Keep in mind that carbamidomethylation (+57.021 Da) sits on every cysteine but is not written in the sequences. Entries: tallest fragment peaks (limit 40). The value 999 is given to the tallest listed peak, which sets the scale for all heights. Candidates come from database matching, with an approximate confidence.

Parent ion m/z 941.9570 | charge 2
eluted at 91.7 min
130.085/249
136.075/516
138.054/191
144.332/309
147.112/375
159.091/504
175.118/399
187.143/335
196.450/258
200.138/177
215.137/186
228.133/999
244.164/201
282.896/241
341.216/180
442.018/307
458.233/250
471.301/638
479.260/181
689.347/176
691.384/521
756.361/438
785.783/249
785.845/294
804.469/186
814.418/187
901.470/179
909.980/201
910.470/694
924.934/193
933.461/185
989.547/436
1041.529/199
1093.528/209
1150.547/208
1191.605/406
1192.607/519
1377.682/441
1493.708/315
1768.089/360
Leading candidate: LNYDWSDANLGYPARK, probability 99%
PTMs: none
Calculated mass: 1881.9010 Da
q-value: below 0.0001
Protein: Periplakin (PPL, A0A671V0I1)
Position in protein: 233-248
Neutral mass: 1881.899 Da
Peak annotations:
228.13 → b2
471.30 → y4
691.38 → y6
1192.61 → y11 isotope
136.08 → immonium Y
159.09 → immonium W
1377.68 → y12
989.55 → y9
1191.61 → y11
147.11 → y1
130.09 → y1-NH3
804.47 → y7
200.14 → a2
689.35 → y12 2+

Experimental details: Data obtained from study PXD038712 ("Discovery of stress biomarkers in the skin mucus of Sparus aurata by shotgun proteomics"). The sample comes from Sparus aurata. Conditions of this sample: material: skin mucus; treatment: hypoxia. Proteolysis was carried out with trypsin. Spectrometer: Q Exactive.